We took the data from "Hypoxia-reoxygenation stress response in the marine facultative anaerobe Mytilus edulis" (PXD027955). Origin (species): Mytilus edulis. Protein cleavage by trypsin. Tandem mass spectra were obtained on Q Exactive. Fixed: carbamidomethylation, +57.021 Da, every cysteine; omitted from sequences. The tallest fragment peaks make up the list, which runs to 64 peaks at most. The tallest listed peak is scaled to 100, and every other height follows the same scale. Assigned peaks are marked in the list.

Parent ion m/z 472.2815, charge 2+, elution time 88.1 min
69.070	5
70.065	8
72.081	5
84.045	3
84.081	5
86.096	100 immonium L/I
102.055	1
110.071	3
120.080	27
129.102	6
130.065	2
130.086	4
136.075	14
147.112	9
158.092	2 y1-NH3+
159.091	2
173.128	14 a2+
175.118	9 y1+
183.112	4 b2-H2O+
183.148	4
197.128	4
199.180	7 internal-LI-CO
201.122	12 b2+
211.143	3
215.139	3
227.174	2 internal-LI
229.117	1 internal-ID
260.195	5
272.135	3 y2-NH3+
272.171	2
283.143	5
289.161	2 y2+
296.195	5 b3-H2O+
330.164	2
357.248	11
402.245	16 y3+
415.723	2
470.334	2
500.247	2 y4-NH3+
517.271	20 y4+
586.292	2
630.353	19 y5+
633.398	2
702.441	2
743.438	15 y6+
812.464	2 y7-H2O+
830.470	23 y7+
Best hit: ISLIDLNR
Reliability: 0.99
Mods: none | Chemical formula: C41H74N12O13 | Intensity explained: 64% | Backbone bonds with an ion: 7 of 7 | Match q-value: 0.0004 | Observed mass: 942.548 Da